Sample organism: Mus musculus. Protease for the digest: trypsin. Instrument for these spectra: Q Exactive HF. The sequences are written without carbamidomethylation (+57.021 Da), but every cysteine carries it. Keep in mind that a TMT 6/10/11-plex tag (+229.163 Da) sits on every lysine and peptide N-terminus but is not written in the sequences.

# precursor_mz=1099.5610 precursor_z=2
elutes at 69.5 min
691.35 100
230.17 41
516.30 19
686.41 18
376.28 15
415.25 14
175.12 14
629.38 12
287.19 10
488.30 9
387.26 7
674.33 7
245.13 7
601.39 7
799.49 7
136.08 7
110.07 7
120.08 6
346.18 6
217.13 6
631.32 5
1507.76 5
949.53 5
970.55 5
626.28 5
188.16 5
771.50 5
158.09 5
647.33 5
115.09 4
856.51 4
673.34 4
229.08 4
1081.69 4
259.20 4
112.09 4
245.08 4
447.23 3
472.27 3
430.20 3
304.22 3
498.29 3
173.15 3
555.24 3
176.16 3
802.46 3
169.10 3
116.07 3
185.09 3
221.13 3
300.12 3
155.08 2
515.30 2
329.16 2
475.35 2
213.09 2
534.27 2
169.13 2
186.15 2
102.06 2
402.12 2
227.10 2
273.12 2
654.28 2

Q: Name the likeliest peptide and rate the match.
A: GQTLGLGNTSFSDPFTGGGR
Confidence: 99%

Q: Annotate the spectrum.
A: 175.12 [y1 +R], 346.18 [y4 +GGG], 447.23 [y5 +T], 691.35 [y7 +PF], 287.19 [b1 +G], 415.25 [b2 +Q], 516.30 [b3 +T], 629.38 [b4 +L], 686.41 [b5 +G], 799.49 [b6 +L], 856.51 [b7 +G], 970.55 [b8 +N], 1507.76 [b13], 158.09 [y1-NH3], 329.16 [y4-NH3], 430.20 [y5-NH3], 673.34 [y7-H2O], 674.33 [y7-NH3], 498.29 [b3-H2O], 259.20 [a1], 387.26 [a2], 488.30 [a3], 601.39 [a4], 771.50 [a6], 185.09 [internal DP-CO], 213.09 [internal DP], 217.13 [internal PF-CO], 245.13 [internal PF], 273.12 [internal GNT], 300.12 [internal SDP], 112.09 [immonium R-NH3], 120.08 [immonium F], 230.17 [whole tag]

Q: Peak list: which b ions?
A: b1, b2, b3, b4, b5, b6, b7, b8 and b13.

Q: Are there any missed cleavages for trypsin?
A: Missed sites: 0.